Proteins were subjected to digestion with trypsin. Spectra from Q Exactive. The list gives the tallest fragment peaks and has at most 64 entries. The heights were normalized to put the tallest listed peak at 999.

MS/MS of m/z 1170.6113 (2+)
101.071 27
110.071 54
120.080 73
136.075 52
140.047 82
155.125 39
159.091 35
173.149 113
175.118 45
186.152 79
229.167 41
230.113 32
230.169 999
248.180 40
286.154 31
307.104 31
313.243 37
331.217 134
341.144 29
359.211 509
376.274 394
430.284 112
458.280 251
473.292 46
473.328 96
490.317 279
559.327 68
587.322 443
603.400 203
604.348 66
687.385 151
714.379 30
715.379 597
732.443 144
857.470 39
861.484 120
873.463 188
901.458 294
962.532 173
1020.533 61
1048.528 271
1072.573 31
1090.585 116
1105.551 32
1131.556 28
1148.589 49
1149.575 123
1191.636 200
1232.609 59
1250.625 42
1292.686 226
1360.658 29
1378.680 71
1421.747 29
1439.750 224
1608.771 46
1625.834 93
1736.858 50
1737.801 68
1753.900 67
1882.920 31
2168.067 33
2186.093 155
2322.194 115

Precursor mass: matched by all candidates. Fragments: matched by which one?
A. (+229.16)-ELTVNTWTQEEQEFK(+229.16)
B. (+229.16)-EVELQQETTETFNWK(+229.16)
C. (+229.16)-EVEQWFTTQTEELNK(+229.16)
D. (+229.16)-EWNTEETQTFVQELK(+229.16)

Pick C, (+229.16)-EVEQWFTTQTEELNK(+229.16).

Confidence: 0.99
Ion assignments: 230.169 (cleaved tag); 715.379 (b4); 359.211 (b1); 587.322 (b3); 376.274 (y1); 901.458 (b5); 490.317 (y2); 1048.528 (b6); 458.280 (b2); 1292.686 (y9); 1439.750 (y10); 603.400 (y3); 1191.636 (y8); 873.463 (a5); 962.532 (y6); 687.385 (a4); 732.443 (y4); 331.217 (a1); 1149.575 (b7); 861.484 (y5); 1090.585 (y7); 430.284 (a2); 1625.834 (y11); 120.080 (Imm-F); 1378.680 (b9); 559.327 (a3); 1737.801 (b12); 1753.900 (y12); 1020.533 (a6); 1232.609 (b8-H2O); 1736.858 (y12-NH3); 1608.771 (b11); 473.292 (y2-NH3); 1250.625 (b8); 159.091 (Imm-W); 230.113 (int. TQ); 1072.573 (y7-H2O); 1882.920 (y13); 1360.658 (b9-H2O); 1421.747 (y10-H2O); 1131.556 (b7-H2O); 101.071 (Imm-Q)